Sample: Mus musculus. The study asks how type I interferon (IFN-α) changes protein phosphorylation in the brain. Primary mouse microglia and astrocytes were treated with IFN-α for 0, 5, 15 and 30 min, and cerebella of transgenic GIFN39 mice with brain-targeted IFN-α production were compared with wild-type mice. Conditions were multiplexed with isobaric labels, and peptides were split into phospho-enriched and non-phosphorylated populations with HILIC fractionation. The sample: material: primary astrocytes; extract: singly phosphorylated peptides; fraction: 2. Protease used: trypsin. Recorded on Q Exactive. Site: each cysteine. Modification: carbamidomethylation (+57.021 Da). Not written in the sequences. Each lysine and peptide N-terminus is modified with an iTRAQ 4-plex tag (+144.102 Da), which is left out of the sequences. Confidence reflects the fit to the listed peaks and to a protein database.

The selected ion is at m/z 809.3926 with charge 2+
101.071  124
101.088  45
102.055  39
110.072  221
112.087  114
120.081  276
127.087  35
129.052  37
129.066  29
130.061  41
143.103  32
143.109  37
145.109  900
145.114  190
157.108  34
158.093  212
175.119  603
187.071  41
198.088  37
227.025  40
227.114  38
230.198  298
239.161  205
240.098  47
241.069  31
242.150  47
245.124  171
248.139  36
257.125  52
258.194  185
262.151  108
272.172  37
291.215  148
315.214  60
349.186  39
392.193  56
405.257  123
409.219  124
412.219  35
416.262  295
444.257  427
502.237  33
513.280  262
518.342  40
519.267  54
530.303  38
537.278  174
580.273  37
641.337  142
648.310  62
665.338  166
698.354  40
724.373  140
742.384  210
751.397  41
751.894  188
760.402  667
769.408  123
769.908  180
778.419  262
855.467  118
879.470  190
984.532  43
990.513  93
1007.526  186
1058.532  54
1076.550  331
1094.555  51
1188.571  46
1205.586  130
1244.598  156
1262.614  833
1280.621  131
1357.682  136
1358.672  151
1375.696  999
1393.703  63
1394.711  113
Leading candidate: LGES[+79.9663]QTLQQFSR
ID confidence: 0.99
Close rivals: -
Mods: phosphorylation on S4 | Calculated monoisotopic mass: 1616.7681 Da | Precursor mass error: +1.6 ppm | Bonds covered: 11 of 11 | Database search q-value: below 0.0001 | Protein match: Spectrin alpha chain, non-erythrocytic 1 (Sptan1, P16546) | Position in protein: 1547-1558 | Species: Mus musculus
Fragment annotation:
| m/z | ion |
|---|---|
| 175.119 | y1 |
| 262.151 | y2 |
| 409.219 | y3 |
| 537.278 | y4 |
| 665.338 | y5 |
| 778.419 | y6 |
| 879.470 | y7 |
| 1007.526 | y8 |
| 258.194 | b1 |
| 315.214 | b2 |
| 444.257 | b3 |
| 157.108 | y1-H2O |
| 158.093 | y1-NH3 |
| 245.124 | y2-NH3 |
| 392.193 | y3-NH3 |
| 519.267 | y4-H2O |
| 648.310 | y5-NH3 |
| 1076.550 | y9-H3PO4 |
| 1205.586 | y10-H3PO4 |
| 1262.614 | y11-H3PO4 |
| 513.280 | b4-H3PO4 |
| 641.337 | b5-H3PO4 |
| 742.384 | b6-H3PO4 |
| 855.467 | b7-H3PO4 |
| 230.198 | a1 |
| 416.262 | a3 |
| 760.402 | precursor-H3PO4²⁺ |
| 187.071 | int. GE |
| 242.150 | int. LQ |
| 257.125 | int. QQ |
| 101.071 | imm Q |
| 102.055 | imm E |
| 112.087 | imm R-NH3 |
| 120.081 | imm F |
| 145.109 | tag ion |